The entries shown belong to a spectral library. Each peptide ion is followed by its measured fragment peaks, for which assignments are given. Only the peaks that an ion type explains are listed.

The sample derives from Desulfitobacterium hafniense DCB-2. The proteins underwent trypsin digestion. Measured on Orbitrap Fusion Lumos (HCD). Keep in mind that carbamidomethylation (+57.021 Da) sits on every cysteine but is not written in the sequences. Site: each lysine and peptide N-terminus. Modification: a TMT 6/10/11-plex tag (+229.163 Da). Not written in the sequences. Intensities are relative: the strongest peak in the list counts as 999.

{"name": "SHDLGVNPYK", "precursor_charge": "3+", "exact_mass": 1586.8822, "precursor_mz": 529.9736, "peaks": [[110.072, 87, "immonium H"], [136.077, 57, "immonium Y"], [227.636, 305, "b2++"], [230.172, 401, "whole tag"], [233.131, 122, "int. PY-CO"], [253.095, 22, "int. HD"], [261.126, 22, "int. PY"], [271.143, 22, "int. GVN"], [285.151, 999, "b3++"], [286.142, 20, "int. DLG"], [289.210, 26, "a1"], [317.205, 109, "b1"], [318.703, 220, "y3++"], [341.693, 226, "b4++"], [361.199, 57, "b5-H2O++"], [370.204, 953, "b5++"], [376.280, 820, "y1"], [419.739, 26, "b6++"], [426.271, 65, "a2"], [436.255, 24, "b2-H2O"], [454.266, 211, "b2"], [476.761, 28, "b7++"], [539.345, 674, "y2"], [569.294, 998, "b3"], [618.388, 39, "y3-H2O"], [636.398, 994, "y3"], [654.384, 38, "a4"], [682.379, 198, "b4"], [711.406, 38, "a5"], [721.390, 46, "b5-H2O"], [733.416, 67, "y4-NH3"], [739.401, 743, "b5"], [750.442, 210, "y4"], [810.475, 145, "a6"], [838.470, 106, "b6"], [906.532, 24, "y6"], [952.513, 100, "b7"]]}
Confidence in the match: very high, 99%

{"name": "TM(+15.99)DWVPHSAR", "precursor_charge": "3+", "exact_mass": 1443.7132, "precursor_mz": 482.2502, "peaks": [[110.072, 131, "immonium H"], [158.094, 38, "y1-NH3"], [159.093, 558, "immonium W"], [175.121, 163, "y1"], [207.126, 79, "int. PH-CO"], [225.100, 64, "int. HS"], [226.624, 26, "y4-H2O++"], [230.172, 69, "whole tag"], [235.121, 355, "int. PH"], [235.629, 177, "y4++"], [246.158, 44, "y2"], [275.151, 26, "y5-H2O++"], [284.156, 121, "y5++"], [303.226, 26, "a1"], [316.165, 23, "y3-NH3"], [322.154, 29, "int. PHS"], [331.221, 80, "b1"], [333.191, 241, "y3"], [414.259, 42, "b2-CH4SO"], [453.225, 61, "y4-NH3"], [470.251, 246, "y4"], [478.258, 88, "b2"], [529.287, 729, "b3-CH4SO"], [549.294, 37, "y5-H2O"], [550.278, 84, "y5-NH3"], [567.305, 999, "y5"], [593.286, 620, "b3"], [666.374, 48, "y6"], [715.368, 148, "b4-CH4SO"], [751.371, 68, "a4"], [779.366, 141, "b4"], [814.437, 40, "b5-CH4SO"], [850.439, 21, "a5"], [878.434, 24, "b5"]]}
Confidence in the match: very high, 99%

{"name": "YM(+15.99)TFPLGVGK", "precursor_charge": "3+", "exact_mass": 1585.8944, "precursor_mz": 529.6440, "peaks": [[120.082, 622, "immonium F"], [183.151, 312, "int. PL-CO"], [211.146, 85, "int. PL"], [230.173, 435, "whole tag"], [268.168, 136, "int. PLG"], [365.243, 95, "a1"], [376.280, 144, "y1"], [393.238, 245, "b1"], [433.302, 999, "y2"], [476.276, 92, "b2-CH4SO"], [532.372, 186, "y3"], [540.275, 305, "b2"], [577.325, 183, "b3-CH4SO"], [589.393, 921, "y4"], [613.328, 166, "a3"], [623.313, 206, "b3-H2O"], [641.323, 700, "b3"], [702.479, 233, "y5"], [724.394, 154, "b4-CH4SO"], [760.398, 182, "a4"], [770.383, 62, "b4-H2O"], [788.393, 507, "b4"], [799.532, 262, "y6"], [934.533, 31, "b6-CH4SO"], [991.555, 41, "b7-CH4SO"], [998.531, 28, "b6"], [1055.553, 51, "b7"]]}
Confidence in the match: very high, 99%

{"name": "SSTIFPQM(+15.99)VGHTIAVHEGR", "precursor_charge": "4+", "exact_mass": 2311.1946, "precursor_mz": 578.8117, "peaks": [[110.072, 236, "immonium H"], [120.082, 943, "immonium F"], [167.094, 45, "int. GH-CO"], [175.121, 78, "y1"], [195.089, 83, "int. GH"], [198.125, 75, "int. PQ-CO"], [226.121, 265, "int. PQ"], [230.172, 415, "whole tag"], [232.142, 227, "y2"], [267.111, 42, "int. HE"], [289.210, 42, "a1"], [317.205, 123, "b1"], [361.186, 110, "y3"], [373.158, 114, "int. PQM(+15.99)"], [404.238, 168, "b2"], [477.292, 239, "a3"], [481.220, 51, "y4-NH3"], [487.276, 268, "b3-H2O"], [498.246, 236, "y4"], [505.287, 999, "b3"], [590.377, 309, "a4"], [597.316, 135, "y5"], [600.361, 125, "b4-H2O"], [618.372, 710, "b4"], [668.353, 357, "y6"], [737.447, 61, "a5"], [765.441, 216, "b5"], [781.437, 241, "y7"], [882.486, 310, "y8"], [1019.545, 107, "y9"], [1076.567, 275, "y10"], [1175.637, 142, "y11"], [1258.673, 84, "y12-CH4SO"]]}
Confidence in the match: very high, 99%

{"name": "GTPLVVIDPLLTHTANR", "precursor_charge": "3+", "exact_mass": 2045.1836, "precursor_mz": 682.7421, "peaks": [[110.072, 63, "immonium H"], [175.120, 81, "y1"], [183.151, 201, "int. PL-CO"], [185.094, 34, "int. DP-CO"], [185.167, 51, "int. LV-CO"], [211.146, 185, "int. PL"], [213.088, 35, "int. DP"], [213.162, 41, "int. LV"], [230.173, 31, "whole tag"], [239.116, 101, "int. TH"], [272.138, 33, "y2-NH3"], [287.195, 43, "b1"], [299.659, 44, "y5++"], [310.215, 33, "int. PLV"], [324.230, 34, "int. PLL"], [326.174, 44, "int. IDP"], [328.190, 37, "int. VID"], [340.164, 22, "int. THT"], [352.201, 24, "int. LTH"], [360.202, 48, "y3"], [360.248, 34, "a2"], [388.243, 309, "b2"], [406.726, 49, "y7++"], [461.251, 131, "y4"], [511.796, 58, "y9++"], [562.339, 32, "int. PLLTH"], [570.387, 158, "a4"], [581.284, 46, "y5-NH3"], [598.311, 196, "y5"], [598.382, 913, "b4"], [669.456, 199, "a5"], [697.451, 999, "b5"], [699.359, 311, "y6"], [768.526, 63, "a6"], [794.435, 29, "y7-H2O"], [796.521, 403, "b6"], [812.444, 300, "y7"], [909.606, 49, "b7"], [925.529, 131, "y8"], [1004.572, 46, "y9-H2O"], [1005.558, 77, "y9-NH3"], [1006.626, 24, "b8-H2O"], [1022.582, 858, "y9"], [1024.633, 278, "b8"], [1137.609, 167, "y10"], [1250.697, 75, "y11"]]}
Confidence in the match: very high, 99%

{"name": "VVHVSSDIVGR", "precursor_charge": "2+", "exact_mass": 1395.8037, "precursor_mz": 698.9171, "peaks": [[110.072, 196, "immonium H"], [158.094, 111, "y1-NH3"], [175.121, 285, "y1"], [209.142, 164, "int. VH-CO"], [215.116, 125, "y2-NH3"], [230.172, 999, "whole tag"], [232.142, 109, "y2"], [237.137, 347, "int. VH"], [290.101, 78, "int. SSD"], [301.247, 541, "a1"], [314.185, 84, "y3-NH3"], [329.242, 864, "b1"], [331.212, 108, "y3"], [336.206, 154, "int. VHV"], [376.241, 122, "b5++"], [389.170, 70, "int. VSSD"], [400.316, 123, "a2"], [403.186, 65, "int. SSDI"], [428.311, 633, "b2"], [444.297, 867, "y4"], [468.266, 126, "b7-H2O++"], [477.271, 859, "b7++"], [485.264, 56, "y9++"], [533.813, 66, "b8++"], [537.376, 149, "a3"], [559.325, 63, "y5"], [565.371, 572, "b3"], [636.445, 47, "a4"], [646.357, 81, "y6"], [664.441, 183, "b4"], [689.910, 66, "p-H2O++"], [733.390, 430, "y7"], [751.473, 61, "b5"], [832.459, 458, "y8"], [952.493, 58, "y9-NH3"], [953.533, 483, "b7"], [969.518, 773, "y9"], [1050.577, 49, "y10-H2O"], [1066.618, 85, "b8"], [1068.588, 766, "y10"]]}
Confidence in the match: very high, 99%